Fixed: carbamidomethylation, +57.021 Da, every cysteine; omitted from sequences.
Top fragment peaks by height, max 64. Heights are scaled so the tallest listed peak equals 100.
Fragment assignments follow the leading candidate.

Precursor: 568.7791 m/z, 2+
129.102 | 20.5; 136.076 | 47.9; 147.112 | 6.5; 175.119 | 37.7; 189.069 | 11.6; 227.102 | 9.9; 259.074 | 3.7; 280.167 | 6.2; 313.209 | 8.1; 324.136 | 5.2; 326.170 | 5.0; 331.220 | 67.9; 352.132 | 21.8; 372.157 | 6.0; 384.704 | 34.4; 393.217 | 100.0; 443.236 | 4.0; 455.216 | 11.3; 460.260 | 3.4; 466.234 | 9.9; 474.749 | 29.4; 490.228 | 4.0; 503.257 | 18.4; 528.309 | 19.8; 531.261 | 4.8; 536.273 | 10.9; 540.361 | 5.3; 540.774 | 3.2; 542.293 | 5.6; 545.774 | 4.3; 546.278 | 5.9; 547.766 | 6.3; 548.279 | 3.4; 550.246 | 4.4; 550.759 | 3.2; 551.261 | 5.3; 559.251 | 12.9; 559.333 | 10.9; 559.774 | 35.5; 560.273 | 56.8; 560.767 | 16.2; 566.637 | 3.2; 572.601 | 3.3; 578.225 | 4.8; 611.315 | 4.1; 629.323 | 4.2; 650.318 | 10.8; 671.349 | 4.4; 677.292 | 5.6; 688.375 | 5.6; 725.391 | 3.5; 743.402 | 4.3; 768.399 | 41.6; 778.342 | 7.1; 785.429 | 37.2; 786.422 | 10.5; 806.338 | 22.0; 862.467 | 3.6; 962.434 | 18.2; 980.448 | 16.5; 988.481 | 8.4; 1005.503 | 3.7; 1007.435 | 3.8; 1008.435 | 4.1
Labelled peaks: y6++ at 393.217, y2 at 331.220, prec-NH3++ at 560.273, imm. Y at 136.076, y6-NH3 at 768.399, y1 at 175.119, y6 at 785.429, prec-H2O++ at 559.774, y6-NH3++ at 384.704, y7++ at 474.749, b7 at 806.338, b3 at 352.132, y8++ at 503.257, b8 at 962.434, b2 at 189.069, internal PEVE at 455.216, y4 at 559.333, y7-NH3++ at 466.234, internal PE at 227.102, y8-NH3 at 988.481, y2-H2O at 313.209, a7 at 778.342, y4++ at 280.167, y5 at 688.375, b6 at 677.292, a3 at 324.136, internal PEV at 326.170, b5 at 578.225, y5-NH3 at 671.349, internal PEVER at 611.315, y3-NH3 at 443.236, y8 at 1005.503, y3 at 460.260
Ranked matches: {"MGYPEVERR": "99%"}
Formula: C48H77N15O15S
Calculated mass: 1135.5444 Da
Precursor mass error: -0.7 ppm
Explained intensity: 76%
Precursor neutral mass: 1135.544 Da
Stretches of unproven order: none

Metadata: Sample conditions: run type: standard. Fragmentation method: HCD. No biological sample was used; the peptides were synthesised.